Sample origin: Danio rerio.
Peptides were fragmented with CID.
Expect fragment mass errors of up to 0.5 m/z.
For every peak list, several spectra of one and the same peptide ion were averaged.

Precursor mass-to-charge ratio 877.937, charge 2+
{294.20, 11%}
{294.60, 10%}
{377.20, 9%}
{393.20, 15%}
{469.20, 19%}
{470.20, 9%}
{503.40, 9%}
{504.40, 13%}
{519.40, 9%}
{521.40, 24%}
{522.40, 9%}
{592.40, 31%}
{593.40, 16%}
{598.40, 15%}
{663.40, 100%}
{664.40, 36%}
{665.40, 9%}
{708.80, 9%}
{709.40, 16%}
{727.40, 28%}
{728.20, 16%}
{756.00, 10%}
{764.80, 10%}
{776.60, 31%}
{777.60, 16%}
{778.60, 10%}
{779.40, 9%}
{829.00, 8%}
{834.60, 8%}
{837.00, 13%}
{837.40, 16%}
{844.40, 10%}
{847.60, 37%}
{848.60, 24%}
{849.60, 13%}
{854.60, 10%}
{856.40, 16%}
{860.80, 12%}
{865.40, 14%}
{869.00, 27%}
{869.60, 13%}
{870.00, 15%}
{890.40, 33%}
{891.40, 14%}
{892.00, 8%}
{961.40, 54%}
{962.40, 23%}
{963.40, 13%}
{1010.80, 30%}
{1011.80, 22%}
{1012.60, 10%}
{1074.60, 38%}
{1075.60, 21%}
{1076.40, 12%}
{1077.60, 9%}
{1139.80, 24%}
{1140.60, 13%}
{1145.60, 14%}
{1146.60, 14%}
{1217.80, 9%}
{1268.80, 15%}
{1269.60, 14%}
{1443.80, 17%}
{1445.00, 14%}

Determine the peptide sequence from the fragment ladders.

Precursor: m/z 877.937; charge: 2+; neutral mass: 1753.859 Da.

y series, read from the C-terminus, beginning at water plus a proton (19.018):
y2 294.20: +275.18 = maybe F + K/Q, or K/Q + M(+15.99); order not shown
y3 393.20: +99.00 = V
y4 521.40: +128.20 = K/Q
y5 592.40: +71.00 = A
y6 663.40: +71.00 = A
y7 776.60: +113.20 = L/I
y8 847.60: +71.00 = A
y9 1010.80: +163.20 = Y
y10 1139.80: +129.00 = E
y11 1268.80: +129.00 = E
Whole peptide (MH+) minus the last y ion: 486.07 = a gap (residues unknown)

Sequence with mass gaps: [486.07 Da]EEYALAA(K/Q)V[275.18 Da]. Leu and Ile weigh the same, so both are written L.

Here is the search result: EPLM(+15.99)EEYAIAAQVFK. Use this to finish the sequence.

The gap of 486.07 is EPLM(+15.99), calculated 486.215.
The gap of 275.18 is FK, calculated 275.163.
Peptide mass: 1753.860 Da (calculated).

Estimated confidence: 99%
Identified fragments:
- y2+, 294.20
- y3+, 393.20
- b4-H2O+, 469.20
- y4-H2O+, 503.40
- y4-NH3+, 504.40
- y4+, 521.40
- y4+ 13C, 522.40
- y5+, 592.40
- y5+ 13C, 593.40
- b5-H2O+, 598.40
- y6+, 663.40
- y6+ 13C, 664.40
- b6-H2O+, 727.40
- y7+, 776.60
- y7+ 13C, 777.60
- y8+, 847.60
- y8+ 13C, 848.60
- parent-H2O++, 869.00
- b7-H2O+, 890.40
- b7-H2O+ 13C, 891.40
- b8-H2O+, 961.40
- b8-H2O+ 13C, 962.40
- y9+, 1010.80
- y9+ 13C, 1011.80
- b9-H2O+, 1074.60
- b9-H2O+ 13C, 1075.60
- y10+, 1139.80
- b10-H2O+, 1145.60
- y11+, 1268.80
- b13-H2O+, 1443.80
- b13-H2O+ 13C, 1445.00